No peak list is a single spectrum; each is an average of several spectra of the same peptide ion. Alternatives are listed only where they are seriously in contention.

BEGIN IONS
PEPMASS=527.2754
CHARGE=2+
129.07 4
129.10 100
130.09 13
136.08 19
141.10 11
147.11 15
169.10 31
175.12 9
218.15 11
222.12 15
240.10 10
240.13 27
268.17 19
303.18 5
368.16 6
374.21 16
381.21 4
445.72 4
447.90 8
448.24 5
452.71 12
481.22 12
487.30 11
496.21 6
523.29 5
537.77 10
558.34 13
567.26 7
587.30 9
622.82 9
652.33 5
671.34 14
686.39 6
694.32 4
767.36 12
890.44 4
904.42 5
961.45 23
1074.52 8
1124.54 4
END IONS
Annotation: y1 at 175.12, b2 at 240.10, y2 at 303.18, b3 at 368.16, y3 at 374.21, y4 at 487.30, b4 at 496.21, y5 at 558.34, b5 at 567.26, y6 at 686.39
Top candidate: Q[Gln->pyro-Glu]QQQALAQR
Probability correct: 99%
Calculated mass: 1052.5363 Da
Matched intensity: 17%
Bonds covered: 7 of 8
From protein: Ferrochelatase (hemH, P23871)
Protein positions: 82-90
Organism: Escherichia coli
Order taken from the database: Q1-Q2

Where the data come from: The sample under study is from Escherichia coli. Fragmentation was done with HCD.